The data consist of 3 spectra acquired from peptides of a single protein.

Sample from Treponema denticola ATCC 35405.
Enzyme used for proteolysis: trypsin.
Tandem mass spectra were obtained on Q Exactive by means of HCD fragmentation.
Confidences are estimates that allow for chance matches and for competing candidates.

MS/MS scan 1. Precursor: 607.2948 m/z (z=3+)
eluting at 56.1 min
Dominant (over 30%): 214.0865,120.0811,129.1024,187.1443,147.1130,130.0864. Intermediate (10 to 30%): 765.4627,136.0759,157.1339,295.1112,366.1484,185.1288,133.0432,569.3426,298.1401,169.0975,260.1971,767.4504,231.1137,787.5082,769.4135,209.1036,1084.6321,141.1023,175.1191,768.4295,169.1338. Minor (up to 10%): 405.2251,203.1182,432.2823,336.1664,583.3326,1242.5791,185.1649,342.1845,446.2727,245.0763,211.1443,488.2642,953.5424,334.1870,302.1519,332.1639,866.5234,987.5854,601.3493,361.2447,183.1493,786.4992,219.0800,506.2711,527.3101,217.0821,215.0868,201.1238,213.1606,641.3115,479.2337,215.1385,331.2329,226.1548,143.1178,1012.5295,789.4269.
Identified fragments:
147.1130 → y1
260.1971 → y2
361.2447 → y3
432.2823 → y4
569.3426 → y5
765.4627 → y7
1012.5295 → y9
1242.5791 → y11
295.1112 → b2
366.1484 → b3
479.2337 → b4
129.1024 → y1-H2O
130.0864 → y1-NH3
231.1137 → b2-CH4SO
302.1519 → b3-CH4SO
332.1639 → internal M[Oxidation]AL
334.1870 → internal PVH
405.2251 → internal PVHA
506.2711 → internal PVHAT
120.0811 → imm. F
133.0432 → imm. C(cam)
Call: FM[Oxidation]ALVDDSC[Carbamidomethyl]PVHATIK
Assignment confidence: very high, 99%

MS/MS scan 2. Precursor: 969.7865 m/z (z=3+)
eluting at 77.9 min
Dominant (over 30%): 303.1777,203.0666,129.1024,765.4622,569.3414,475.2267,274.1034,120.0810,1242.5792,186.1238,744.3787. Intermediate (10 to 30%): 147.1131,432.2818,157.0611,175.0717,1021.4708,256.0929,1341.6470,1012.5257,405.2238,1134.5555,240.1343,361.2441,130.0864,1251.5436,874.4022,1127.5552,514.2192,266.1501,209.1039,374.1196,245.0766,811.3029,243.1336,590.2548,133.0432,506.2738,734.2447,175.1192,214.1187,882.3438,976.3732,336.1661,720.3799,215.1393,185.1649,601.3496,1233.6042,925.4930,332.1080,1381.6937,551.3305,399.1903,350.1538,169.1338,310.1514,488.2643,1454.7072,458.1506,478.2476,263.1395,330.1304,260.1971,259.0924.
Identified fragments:
147.1131 → y1
260.1971 → y2
361.2441 → y3
432.2818 → y4
569.3414 → y5
765.4622 → y7
925.4930 → y8
1012.5257 → y9
1127.5552 → y10
1242.5792 → y11
1341.6470 → y12
203.0666 → b2
274.1034 → b3
734.2447 → b7
976.3732 → b9
1251.5436 → b11
129.1024 → y1-H2O
130.0864 → y1-NH3
551.3305 → y5-H2O
256.0929 → b3-H2O
458.1506 → b5-H2O
175.0717 → a2
209.1039 → internal HA
215.1393 → internal TI
243.1336 → internal EL
245.0766 → internal DE
259.0924 → internal EE
310.1514 → internal HAT
330.1304 → internal VDD
332.1080 → internal SDE
350.1538 → internal FMA
374.1196 → internal DEE
405.2238 → internal PVHA
478.2476 → internal KFMA
506.2738 → internal PVHAT
120.0810 → imm. F
133.0432 → imm. C(cam)
Call: SDASDEELEKFMALVDDSC[Carbamidomethyl]PVHATIK
Assignment confidence: very high, 99%

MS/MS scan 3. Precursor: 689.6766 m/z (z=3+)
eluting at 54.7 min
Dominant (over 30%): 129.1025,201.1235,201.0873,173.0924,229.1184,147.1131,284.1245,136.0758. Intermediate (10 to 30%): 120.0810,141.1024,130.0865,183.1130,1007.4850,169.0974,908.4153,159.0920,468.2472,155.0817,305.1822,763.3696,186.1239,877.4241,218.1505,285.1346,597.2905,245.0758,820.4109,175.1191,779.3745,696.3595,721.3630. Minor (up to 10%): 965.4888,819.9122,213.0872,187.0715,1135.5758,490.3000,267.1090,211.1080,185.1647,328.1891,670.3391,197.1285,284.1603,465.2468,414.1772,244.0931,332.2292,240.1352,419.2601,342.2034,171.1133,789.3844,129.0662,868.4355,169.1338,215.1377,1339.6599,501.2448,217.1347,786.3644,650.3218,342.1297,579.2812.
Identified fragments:
147.1131 → y1
332.2292 → y3
419.2601 → y4
490.3000 → y5
779.3745 → y7
908.4153 → y8
1007.4850 → y9
1135.5758 → y10
1339.6599 → y12
670.3391 → y12^2+
763.3696 → y14^2+
819.9122 → y15^2+
877.4241 → y16^2+
201.0873 → b2
129.1025 → y1-H2O
130.0865 → y1-NH3
173.0924 → a2
244.0931 → internal GEG
342.2034 → internal IDL
120.0810 → imm. F
820.4109 → y15^2+ iso1
Call: AEIDLGEGFKVEC[Carbamidomethyl]EASGKK
Assignment confidence: very high, 99%

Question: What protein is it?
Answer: OsmC family protein (TDE_1727, Q73LY5).

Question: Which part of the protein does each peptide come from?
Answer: AEIDLGEGFKVECEASGKK (9-27), SDASDEELEKFMALVDDSCPVHATIK (101-126), FMALVDDSCPVHATIK (111-126).

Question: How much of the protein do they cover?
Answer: 45 of 138 residues (33%).